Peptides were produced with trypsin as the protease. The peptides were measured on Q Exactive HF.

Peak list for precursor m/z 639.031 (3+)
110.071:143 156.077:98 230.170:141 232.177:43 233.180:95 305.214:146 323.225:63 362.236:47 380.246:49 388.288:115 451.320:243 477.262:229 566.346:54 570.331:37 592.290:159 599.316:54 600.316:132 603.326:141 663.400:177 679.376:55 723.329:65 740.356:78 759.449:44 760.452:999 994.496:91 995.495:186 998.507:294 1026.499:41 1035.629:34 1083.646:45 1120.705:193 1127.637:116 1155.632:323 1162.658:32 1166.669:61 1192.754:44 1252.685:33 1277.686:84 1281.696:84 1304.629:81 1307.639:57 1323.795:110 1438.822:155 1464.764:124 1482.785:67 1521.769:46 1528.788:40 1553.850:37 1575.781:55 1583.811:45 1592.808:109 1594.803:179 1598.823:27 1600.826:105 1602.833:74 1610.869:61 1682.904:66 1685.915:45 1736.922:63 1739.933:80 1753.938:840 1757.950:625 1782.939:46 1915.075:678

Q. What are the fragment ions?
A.
y1+ +K[TMTpro] 451.320
y2+ +D 566.346
y3+ +P 663.400
y4+ +P 760.452
y5+ +K[TMTpro] 1192.754
y6+ +M 1323.795
y7+ +D 1438.822
y8+ +N[Deamidated] 1553.850
b1+ +[TMTpro]-G 362.236
b2+ +N[Deamidated] 477.262
b3+ +D 592.290
b4+ +M 723.329
b5+ +K[TMTpro] 1155.632
b6+ +P 1252.685
b8+ +PD 1464.764
a5+ 1127.637
parent+ 1915.075
int(DMK[TMTpro]) 679.376
intact tag 305.214

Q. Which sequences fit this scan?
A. [TMTpro]-GN[Deamidated]DMK[TMTpro]PPDK[TMTpro]
Est. probability: 99%

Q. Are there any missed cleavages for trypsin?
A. Count: 0.

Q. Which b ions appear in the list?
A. b1, b2, b3, b4, b5, b6 and b8.